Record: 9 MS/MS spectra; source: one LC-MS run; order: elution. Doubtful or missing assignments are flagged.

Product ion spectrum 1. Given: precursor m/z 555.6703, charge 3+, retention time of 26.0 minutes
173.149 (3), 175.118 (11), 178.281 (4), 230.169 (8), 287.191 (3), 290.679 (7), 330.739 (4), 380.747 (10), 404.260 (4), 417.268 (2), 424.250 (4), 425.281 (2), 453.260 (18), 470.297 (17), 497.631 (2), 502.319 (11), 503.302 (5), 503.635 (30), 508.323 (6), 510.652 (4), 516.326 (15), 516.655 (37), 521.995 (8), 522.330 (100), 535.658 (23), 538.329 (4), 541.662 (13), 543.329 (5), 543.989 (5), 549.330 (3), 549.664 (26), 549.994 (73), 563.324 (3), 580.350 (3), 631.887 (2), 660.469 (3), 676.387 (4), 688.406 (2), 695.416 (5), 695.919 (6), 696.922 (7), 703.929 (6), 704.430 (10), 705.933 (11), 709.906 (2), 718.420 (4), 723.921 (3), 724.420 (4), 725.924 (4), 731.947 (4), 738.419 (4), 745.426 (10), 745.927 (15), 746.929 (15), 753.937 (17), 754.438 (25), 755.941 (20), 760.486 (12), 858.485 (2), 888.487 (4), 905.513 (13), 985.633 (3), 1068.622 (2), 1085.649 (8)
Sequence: (+229.16)-GHRPLDK(+229.16)K(+100.02)R, highly likely
Fragment annotation: 175.118 is y1, 230.169 is tag ion, 287.191 is b1, 290.679 is b3++, 380.747 is y3++, 424.250 is b2, 453.260 is b6++, 543.329 is y6++, 549.664 is p-H2O+++, 549.994 is p-NH3+++, 563.324 is b3-NH3, 580.350 is b3, 631.887 is b7++, 760.486 is y3, 858.485 is y4-NH3, 888.487 is b6-NH3, 905.513 is b6, 1068.622 is y6-NH3, 1085.649 is y6

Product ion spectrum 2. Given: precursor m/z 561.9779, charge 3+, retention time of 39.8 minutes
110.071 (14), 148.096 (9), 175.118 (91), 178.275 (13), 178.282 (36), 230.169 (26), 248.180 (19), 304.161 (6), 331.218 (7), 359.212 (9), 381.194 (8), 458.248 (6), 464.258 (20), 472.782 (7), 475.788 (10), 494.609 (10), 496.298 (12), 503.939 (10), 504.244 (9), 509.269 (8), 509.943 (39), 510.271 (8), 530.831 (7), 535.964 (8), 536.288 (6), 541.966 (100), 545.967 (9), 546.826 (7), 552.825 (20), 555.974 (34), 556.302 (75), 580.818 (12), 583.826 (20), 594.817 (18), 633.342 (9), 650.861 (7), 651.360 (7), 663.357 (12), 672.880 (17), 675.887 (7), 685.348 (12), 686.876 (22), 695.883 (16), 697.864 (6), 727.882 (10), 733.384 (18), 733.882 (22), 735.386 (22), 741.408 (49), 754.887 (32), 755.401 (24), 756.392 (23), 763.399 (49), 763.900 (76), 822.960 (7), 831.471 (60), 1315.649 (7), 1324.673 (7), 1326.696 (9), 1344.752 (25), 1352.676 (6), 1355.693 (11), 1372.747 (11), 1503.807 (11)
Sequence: (+229.16)-EAYK(+229.16)SEIAHR with a sodium ion in place of a proton (+21.982 Da); the site is not settled, highly likely
Fragment annotation: 110.071 is Imm-H, 175.118 is y1, 230.169 is tag ion, 331.218 is a1, 359.212 is b1, 475.788 is b4++, 496.298 is y4, 555.974 is p-H2O+++, 556.302 is p-NH3+++, 594.817 is b6++, 651.360 is b7++, 663.357 is y9++, 686.876 is b8++, 755.401 is b9++, 1344.752 is a8, 1372.747 is b8

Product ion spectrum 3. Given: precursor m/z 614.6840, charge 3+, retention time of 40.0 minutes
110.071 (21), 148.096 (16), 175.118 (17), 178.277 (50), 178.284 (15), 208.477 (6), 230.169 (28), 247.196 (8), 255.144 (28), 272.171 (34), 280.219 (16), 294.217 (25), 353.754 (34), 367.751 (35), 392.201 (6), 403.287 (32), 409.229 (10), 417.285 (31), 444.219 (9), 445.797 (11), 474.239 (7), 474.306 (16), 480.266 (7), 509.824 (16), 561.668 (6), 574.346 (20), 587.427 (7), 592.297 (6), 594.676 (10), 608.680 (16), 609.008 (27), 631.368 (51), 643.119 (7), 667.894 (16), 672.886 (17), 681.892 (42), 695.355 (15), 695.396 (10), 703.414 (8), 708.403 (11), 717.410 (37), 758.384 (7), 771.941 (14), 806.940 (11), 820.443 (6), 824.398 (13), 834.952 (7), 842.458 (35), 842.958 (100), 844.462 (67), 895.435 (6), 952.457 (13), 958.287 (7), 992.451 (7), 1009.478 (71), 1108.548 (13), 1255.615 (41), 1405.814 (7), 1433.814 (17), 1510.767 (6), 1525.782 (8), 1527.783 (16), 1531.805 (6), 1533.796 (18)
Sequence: (+229.16)-K(+229.16)FVGGAENTAHPR, almost certain
Fragment annotation: 110.071 is Imm-H, 175.118 is y1, 230.169 is tag ion, 255.144 is y2-NH3, 272.171 is y2, 294.217 is b1++, 367.751 is b2++, 392.201 is y3-NH3, 409.229 is y3, 417.285 is b3++, 445.797 is b4++, 474.306 is b5++, 480.266 is y4, 509.824 is b6++, 574.346 is b7++, 587.427 is b1, 608.680 is p-H2O+++, 609.008 is p-NH3+++, 631.368 is b8++, 672.886 is b9-H2O++, 681.892 is b9++, 695.355 is y6, 708.403 is b10-H2O++, 717.410 is b10++, 824.398 is y7, 895.435 is y8, 952.457 is y9, 992.451 is y10-NH3, 1009.478 is y10, 1108.548 is y11, 1255.615 is y12, 1405.814 is a10, 1433.814 is b10

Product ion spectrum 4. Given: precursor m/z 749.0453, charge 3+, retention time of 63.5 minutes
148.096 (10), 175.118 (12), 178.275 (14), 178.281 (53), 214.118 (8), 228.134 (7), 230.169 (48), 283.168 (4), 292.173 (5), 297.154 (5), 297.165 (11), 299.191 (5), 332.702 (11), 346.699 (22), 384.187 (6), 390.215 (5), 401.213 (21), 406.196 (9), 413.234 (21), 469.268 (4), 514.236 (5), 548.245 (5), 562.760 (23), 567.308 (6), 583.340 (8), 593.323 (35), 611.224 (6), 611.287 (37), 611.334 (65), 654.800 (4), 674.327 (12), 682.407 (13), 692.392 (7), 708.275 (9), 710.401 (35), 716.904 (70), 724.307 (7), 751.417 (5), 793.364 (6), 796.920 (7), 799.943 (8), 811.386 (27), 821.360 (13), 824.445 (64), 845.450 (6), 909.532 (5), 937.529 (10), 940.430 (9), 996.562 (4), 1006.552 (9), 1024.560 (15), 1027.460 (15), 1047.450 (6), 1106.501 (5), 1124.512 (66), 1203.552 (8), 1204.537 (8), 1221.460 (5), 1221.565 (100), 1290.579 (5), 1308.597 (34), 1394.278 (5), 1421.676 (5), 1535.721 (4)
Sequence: (+229.16)-S(-18.01)GGPTVNLSPPSEHC(+57.02)IPER, highly likely
Fragment annotation: 175.118 is y1, 214.118 is internal-VN, 228.134 is internal-NL, 230.169 is tag ion, 299.191 is b1, 384.187 is y3-NH3, 401.213 is y3, 406.196 is y6++, 413.234 is b3, 514.236 is y8++, 548.245 is internal-PPSEH, 562.760 is y9++, 583.340 is a5, 593.323 is b5-H2O, 611.224 is internal-PSEHC(+57.02), 611.287 is y10++, 611.334 is b5, 654.800 is y11++, 674.327 is y5, 682.407 is a6, 692.392 is b6-H2O, 708.275 is internal-PPSEHC(+57.02), 710.401 is b6, 724.307 is internal-PSEHC(+57.02)I, 811.386 is y6, 824.445 is b7, 909.532 is a8, 937.529 is b8, 940.430 is y7, 996.562 is a9, 1006.552 is b9-H2O, 1024.560 is b9, 1027.460 is y8, 1106.501 is y9-H2O, 1124.512 is y9, 1203.552 is y10-H2O, 1204.537 is y10-NH3, 1221.565 is y10, 1290.579 is y11-H2O, 1308.597 is y11, 1421.676 is y12, 1535.721 is y13

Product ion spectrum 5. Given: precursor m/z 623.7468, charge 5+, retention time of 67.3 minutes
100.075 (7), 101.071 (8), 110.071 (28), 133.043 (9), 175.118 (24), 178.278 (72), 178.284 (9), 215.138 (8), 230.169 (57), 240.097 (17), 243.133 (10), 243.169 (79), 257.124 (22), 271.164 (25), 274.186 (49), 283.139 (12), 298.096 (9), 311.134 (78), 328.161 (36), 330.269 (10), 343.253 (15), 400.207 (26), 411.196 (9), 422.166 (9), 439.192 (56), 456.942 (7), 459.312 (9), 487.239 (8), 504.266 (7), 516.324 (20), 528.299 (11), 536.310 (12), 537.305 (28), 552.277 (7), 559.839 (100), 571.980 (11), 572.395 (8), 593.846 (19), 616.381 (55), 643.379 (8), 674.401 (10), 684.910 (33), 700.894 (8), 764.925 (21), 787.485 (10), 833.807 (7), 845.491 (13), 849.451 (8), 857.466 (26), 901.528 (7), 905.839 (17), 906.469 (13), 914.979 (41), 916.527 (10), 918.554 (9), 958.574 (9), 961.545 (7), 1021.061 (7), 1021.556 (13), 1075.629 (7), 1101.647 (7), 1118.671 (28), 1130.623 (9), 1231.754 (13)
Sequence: (+229.16)-GLESQTK(+100.02)LVDGQC(+57.02)HISLSK(+229.16)AEVR isolated at M+1, highly likely
Fragment annotation: 101.071 is Imm-Q, 110.071 is Imm-H, 133.043 is Imm-C(cam), 175.118 is y1, 230.169 is tag ion, 274.186 is y2, 456.942 is y10+++, 516.324 is y7++, 559.839 is y8++, 571.980 is y13+++, 616.381 is y9++, 684.910 is y10++, 764.925 is y11++, 857.466 is y13++, 901.528 is y6-NH3, 906.469 is y14-NH3++, 914.979 is y14++, 918.554 is y6, 1021.061 is y16++, 1021.556 is y16++ M+1, 1101.647 is y8-NH3, 1118.671 is y8, 1231.754 is y9

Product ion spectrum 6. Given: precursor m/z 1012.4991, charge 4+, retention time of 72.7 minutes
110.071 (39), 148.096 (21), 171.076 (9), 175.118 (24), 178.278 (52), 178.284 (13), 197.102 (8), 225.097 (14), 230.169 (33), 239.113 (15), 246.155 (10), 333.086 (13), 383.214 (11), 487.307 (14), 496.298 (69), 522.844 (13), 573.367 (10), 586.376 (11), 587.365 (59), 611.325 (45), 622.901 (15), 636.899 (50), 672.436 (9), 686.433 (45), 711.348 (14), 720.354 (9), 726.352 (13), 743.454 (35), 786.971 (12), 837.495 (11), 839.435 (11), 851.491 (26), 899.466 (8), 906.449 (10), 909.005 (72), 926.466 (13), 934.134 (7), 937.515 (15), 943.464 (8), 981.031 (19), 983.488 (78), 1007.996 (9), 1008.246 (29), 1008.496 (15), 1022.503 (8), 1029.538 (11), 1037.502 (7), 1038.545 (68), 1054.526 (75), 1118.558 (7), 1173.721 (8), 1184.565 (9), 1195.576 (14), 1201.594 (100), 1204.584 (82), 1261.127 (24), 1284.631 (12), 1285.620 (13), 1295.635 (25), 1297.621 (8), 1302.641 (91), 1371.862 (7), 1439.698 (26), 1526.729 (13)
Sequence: (+229.16)-KEVTK(+229.16)EVVNSEDGSDC(+57.02)GDLSHTFAGSLDDLHAR, almost certain
Fragment annotation: 110.071 is Imm-H, 175.118 is y1, 197.102 is internal-SH-CO, 225.097 is internal-SH, 230.169 is tag ion, 239.113 is internal-HT, 246.155 is y2, 333.086 is internal-DC(+57.02)G, 383.214 is y3, 487.307 is b2, 496.298 is y4, 522.844 is b5++, 586.376 is b3, 587.365 is b6++, 611.325 is y5, 636.899 is b7++, 686.433 is b8++, 711.348 is y13-H2O++, 720.354 is y13++, 726.352 is y6, 743.454 is b9++, 786.971 is b10++, 839.435 is y7, 851.491 is b11++, 909.005 is b12++, 926.466 is y8, 937.515 is b13++, 981.031 is b14++, 983.488 is y9, 1007.996 is p-H2O++++, 1008.246 is p-NH3++++, 1008.496 is p-NH3++++ M+1, 1029.538 is b15-H2O++, 1037.502 is y10-NH3, 1038.545 is b15++, 1054.526 is y10, 1118.558 is b16++, 1173.721 is b6, 1184.565 is b29+++, 1195.576 is b18-H2O++, 1201.594 is y11, 1204.584 is b18++, 1261.127 is b19++, 1284.631 is y12-H2O, 1285.620 is y12-NH3, 1295.635 is b20-H2O++, 1302.641 is y12, 1371.862 is b8, 1439.698 is y13, 1526.729 is y14

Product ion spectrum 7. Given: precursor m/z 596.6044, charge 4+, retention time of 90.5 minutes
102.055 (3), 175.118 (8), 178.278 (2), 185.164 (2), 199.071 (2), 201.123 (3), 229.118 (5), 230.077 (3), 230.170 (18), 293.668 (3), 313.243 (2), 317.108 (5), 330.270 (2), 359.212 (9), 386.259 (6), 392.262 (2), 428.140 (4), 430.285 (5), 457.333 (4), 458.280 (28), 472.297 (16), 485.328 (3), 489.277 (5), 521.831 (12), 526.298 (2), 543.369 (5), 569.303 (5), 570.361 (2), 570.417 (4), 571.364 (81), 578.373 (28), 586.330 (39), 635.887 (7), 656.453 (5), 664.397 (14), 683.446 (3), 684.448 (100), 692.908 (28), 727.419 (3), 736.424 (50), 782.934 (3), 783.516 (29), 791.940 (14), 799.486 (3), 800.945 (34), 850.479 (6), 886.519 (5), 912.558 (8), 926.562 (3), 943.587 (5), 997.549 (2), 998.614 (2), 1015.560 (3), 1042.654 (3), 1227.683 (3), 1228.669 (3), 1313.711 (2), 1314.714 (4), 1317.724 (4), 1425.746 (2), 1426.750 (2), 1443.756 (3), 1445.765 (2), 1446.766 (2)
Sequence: (+229.16)-ENLK(+229.16)VLSVK(+229.16)FDDMR isolated at M+2, less likely
Fragment annotation: 102.055 is Imm-E, 175.118 is y1, 230.170 is tag ion, 359.212 is b1, 472.297 is b4++, 521.831 is b5++, 569.303 is b3-NH3, 578.373 is b6++, 586.330 is b3, 736.424 is b13+++, 926.562 is b4-NH3, 943.587 is b4, 1042.654 is b5

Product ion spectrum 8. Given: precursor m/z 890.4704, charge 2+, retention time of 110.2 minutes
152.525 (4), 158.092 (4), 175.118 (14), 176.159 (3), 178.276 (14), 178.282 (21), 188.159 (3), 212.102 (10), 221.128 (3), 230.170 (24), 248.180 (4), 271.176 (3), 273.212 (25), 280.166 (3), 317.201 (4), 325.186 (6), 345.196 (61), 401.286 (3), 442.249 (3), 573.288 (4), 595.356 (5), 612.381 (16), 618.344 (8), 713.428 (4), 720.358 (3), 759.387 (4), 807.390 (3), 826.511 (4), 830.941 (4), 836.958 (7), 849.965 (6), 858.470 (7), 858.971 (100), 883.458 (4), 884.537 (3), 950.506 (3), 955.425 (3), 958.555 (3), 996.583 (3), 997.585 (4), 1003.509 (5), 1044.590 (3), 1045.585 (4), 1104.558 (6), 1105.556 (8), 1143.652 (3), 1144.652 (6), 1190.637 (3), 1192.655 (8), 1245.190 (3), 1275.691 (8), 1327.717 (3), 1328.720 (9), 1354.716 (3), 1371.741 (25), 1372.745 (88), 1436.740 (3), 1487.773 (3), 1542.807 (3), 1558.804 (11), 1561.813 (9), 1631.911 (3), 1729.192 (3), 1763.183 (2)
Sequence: (+229.16)-DPMFSM(+15.99)ITPNILR, almost certain
Fragment annotation: 158.092 is y1-NH3, 175.118 is y1, 230.170 is tag ion, 271.176 is y2-NH3, 317.201 is a1, 325.186 is internal-PNI, 345.196 is b1, 401.286 is y3, 442.249 is b2, 573.288 is b3, 595.356 is y5-NH3, 612.381 is y5, 713.428 is y6, 720.358 is b4, 807.390 is b5, 826.511 is y7, 858.470 is p-CH4SO++, 996.583 is y9-CH4SO, 1003.509 is b7-CH4SO, 1104.558 is b8-CH4SO, 1105.556 is b8-CH4SO M+1, 1143.652 is y10-CH4SO, 1371.741 is y12-CH4SO

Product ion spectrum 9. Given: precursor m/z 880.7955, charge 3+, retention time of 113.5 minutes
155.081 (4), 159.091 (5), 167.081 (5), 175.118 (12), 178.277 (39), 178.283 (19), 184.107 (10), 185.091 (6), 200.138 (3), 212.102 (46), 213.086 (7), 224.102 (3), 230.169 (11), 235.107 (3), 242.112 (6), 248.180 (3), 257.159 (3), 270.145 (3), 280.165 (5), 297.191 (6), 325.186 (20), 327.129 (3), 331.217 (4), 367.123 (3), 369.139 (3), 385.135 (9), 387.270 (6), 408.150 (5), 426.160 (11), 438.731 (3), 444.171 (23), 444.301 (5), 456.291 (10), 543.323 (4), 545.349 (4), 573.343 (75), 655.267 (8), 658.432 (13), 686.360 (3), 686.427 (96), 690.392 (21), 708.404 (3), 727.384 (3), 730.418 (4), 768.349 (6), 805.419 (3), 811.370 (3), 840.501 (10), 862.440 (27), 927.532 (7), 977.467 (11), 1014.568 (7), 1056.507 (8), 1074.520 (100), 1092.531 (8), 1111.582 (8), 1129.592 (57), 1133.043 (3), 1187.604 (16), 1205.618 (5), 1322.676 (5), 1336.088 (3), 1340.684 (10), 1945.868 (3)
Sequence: not identified

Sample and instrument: The study's record names Canis lupus familiaris and Angiostrongylus vasorum. ProteoMiner enrichment, reduction/alkylation, TMT10plex N-terminal labelling, pooling, trypsin digestion, HPG-ALD polymer negative selection (TAILS), C18 cleanup; nanoLC C18 Orbitrap Fusion Lumos DDA, HCD, positive mode. Sample conditions: material: plasma (citrate); health: healthy; tmt channels: Angiostrongylus vasorum ESP-treated and PBS control, 5 dogs each; extract: post-polymer N-terminal peptides (TAILS). Cleaved with trypsin. For these measurements the instrument was Orbitrap Fusion Lumos and fragmentation was done by HCD.